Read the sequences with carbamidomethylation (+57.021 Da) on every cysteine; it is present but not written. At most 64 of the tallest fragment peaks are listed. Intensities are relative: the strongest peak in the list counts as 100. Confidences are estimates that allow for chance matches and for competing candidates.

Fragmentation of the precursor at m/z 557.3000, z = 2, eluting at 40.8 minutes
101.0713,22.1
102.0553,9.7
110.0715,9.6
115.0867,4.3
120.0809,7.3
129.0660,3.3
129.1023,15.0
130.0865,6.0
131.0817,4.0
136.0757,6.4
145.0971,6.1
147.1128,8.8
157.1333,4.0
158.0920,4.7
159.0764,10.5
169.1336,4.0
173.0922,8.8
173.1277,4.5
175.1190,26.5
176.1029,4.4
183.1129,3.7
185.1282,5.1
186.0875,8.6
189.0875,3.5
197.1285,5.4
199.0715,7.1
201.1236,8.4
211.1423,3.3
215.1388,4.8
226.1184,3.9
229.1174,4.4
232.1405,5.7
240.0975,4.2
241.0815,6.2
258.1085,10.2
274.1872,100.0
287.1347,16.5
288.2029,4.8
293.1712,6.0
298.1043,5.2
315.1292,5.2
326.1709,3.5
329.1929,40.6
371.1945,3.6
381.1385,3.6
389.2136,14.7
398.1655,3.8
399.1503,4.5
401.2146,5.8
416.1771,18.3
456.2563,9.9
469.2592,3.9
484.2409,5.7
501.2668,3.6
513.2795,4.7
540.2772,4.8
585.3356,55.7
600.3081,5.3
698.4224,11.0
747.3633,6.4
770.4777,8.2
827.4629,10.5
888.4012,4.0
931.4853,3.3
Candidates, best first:
1. TGQEIPVN[Deamidated]VR (prob. 99%)
Modified residues: deamidation on N8
Formula: C47H80N14O17
Precursor error: +2.6 ppm
Bonds covered: 7 of 9
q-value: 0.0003
Protein's organism: Homo sapiens
Measured neutral mass: 1112.585 Da
Explained peaks: 274.1872: y2, 585.3356: y5, 175.1190: y1, 101.0713: Q immonium, 416.1771: b4, 287.1347: b3, 389.2136: y3, 698.4224: y6, 159.0764: b2, 827.4629: y7, 258.1085: internal-QE, 102.0553: E immonium, 186.0875: internal-GQ, 293.1712: y5^2, 197.1285: internal-PV, 315.1292: internal-GQE, 158.0920: y1-NH3, 399.1503: b4-NH3, 240.0975: internal-QE-H2O, 169.1336: internal-PV-CO, 131.0817: a2, 469.2592: y8-H2O^2, 398.1655: b4-H2O, 371.1945: internal-QEI, 211.1423: internal-IP

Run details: This one is from Homo sapiens. Sample details: strain: VCaP; material: prostate cancer cell line. enzyme=trypsin. The instrument was Q Exactive Plus, and the fragmentation method was HCD.